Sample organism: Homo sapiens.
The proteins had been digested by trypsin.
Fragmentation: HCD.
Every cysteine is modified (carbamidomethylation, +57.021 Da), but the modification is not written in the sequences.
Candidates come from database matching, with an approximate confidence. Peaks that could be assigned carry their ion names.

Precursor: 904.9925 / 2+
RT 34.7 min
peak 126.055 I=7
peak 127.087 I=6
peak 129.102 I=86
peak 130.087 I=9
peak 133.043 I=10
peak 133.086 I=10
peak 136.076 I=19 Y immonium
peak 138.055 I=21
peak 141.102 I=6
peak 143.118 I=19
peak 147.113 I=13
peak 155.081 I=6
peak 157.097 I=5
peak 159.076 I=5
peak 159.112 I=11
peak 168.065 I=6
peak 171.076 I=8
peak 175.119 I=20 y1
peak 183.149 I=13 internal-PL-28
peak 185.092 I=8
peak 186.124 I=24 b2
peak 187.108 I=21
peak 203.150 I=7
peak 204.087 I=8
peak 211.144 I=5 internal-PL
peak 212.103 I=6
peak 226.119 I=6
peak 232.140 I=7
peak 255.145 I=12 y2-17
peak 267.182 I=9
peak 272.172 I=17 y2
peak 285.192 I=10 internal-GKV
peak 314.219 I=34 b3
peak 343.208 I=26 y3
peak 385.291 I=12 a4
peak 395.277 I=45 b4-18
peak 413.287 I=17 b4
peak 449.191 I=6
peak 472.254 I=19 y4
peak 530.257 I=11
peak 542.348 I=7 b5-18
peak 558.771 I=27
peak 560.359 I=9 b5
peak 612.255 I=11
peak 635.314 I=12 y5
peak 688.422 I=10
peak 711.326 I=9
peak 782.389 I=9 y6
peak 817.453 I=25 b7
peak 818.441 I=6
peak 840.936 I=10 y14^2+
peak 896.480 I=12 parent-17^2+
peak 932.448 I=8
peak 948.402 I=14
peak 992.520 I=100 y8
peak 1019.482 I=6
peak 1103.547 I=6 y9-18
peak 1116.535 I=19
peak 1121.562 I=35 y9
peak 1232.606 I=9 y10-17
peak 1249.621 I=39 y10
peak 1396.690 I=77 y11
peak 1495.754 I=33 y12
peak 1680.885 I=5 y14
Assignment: KGKVFQEPLFYEAPR (99%)
Modified residues: none | Elemental formula: C86H129N21O22 | Precursor mass error: +4.6 ppm | Explained intensity: 61% | Bonds covered: 13 of 14